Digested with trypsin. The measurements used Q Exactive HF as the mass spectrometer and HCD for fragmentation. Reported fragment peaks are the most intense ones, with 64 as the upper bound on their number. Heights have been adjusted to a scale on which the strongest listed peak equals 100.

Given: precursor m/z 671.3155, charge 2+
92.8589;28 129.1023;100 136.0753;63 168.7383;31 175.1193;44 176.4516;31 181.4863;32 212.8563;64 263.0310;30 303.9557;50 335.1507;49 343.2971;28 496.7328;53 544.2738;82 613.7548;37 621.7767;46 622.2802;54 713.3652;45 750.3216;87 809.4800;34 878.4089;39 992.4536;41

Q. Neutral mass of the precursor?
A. Neutral mass = 2 × (m/z − 1.00728) = 1340.616 Da.

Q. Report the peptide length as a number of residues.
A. Residues: 11.

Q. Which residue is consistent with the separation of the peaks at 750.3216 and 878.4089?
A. The peaks are 128.0873 apart, matching lysine (K) with residue mass 128.0950.

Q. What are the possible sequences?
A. VSYNKQTGEC(cam)R [confident, 99%]

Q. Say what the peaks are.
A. immonium Y (136.0753), y1 (175.1193), y2 (335.1507), y8++ (496.7328), y10++ (621.7767), y10++ iso1 (622.2802), y6 (750.3216), y7 (878.4089), y8 (992.4536)

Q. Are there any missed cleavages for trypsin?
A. The missed-cleavage count is 1, with no cut after K5.

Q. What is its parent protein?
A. Titin (Ttn, A2ASS6), residues 1132 to 1142.

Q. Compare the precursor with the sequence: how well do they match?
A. By calculation the m/z is 671.3144, which means an error of +1.6 ppm.

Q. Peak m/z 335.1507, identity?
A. The m/z 335.1507 peak is y2, meaning the last 2 residues (CR), charge 1+.